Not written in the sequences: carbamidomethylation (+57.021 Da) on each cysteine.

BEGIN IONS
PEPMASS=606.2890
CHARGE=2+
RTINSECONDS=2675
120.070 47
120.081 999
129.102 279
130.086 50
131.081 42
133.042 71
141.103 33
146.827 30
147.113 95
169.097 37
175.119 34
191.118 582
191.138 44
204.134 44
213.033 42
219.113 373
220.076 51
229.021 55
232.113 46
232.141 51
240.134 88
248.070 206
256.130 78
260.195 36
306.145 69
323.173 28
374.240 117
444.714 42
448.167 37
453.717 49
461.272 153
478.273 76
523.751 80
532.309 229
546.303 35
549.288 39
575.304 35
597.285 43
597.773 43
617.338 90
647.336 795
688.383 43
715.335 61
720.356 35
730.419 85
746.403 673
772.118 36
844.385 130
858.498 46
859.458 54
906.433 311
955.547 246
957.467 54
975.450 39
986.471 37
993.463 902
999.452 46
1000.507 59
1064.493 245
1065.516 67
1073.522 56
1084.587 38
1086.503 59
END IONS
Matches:
* FASCVDASGGLK | 99%
Modifications: only the fixed ones | Chemical formula: C51H82N14O18S | Calculated mass: 1210.5652 Da | Precursor mass error: -1.5 ppm | Backbone bonds with an ion: 10 of 11 | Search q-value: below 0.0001 | Protein: RNA-binding protein 12B (RBM12B, Q8IXT5) | Position in protein: 201-212
Interpreted peaks:
imm(F) 120.081
y10 993.463
y7 647.336
y8 746.403
a2 191.118
b2 219.113
y9 906.433
y1-H2O 129.102
y11 1064.493
y6 532.309
internal SC 248.070
y5 461.272
y4 374.240
y1 147.113
y11-H2O++ 523.751
imm(C(cam)) 133.042
b3 306.145
internal SC-CO 220.076
y1-NH3 130.086
y9++ 453.717
p-H2O++ 597.285
p-NH3++ 597.773
y9-H2O++ 444.714
y10-H2O 975.450
b4-H2O 448.167
y2 260.195
Probable second peptide in the scan: SNRDELELELAENRK/3 at m/z 605.98, with y4 546.303, y5 617.338, b6 715.335, y6 730.419, b7 844.385, y7 859.458, b8 957.467, b9 1086.503

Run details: The material is from Homo sapiens. Recorded for this sample: material: frontal cortex; clinical group: Alzheimer's disease. Peptides were generated by digestion with trypsin. Fragmentation was carried out by HCD, with Orbitrap Eclipse as the instrument.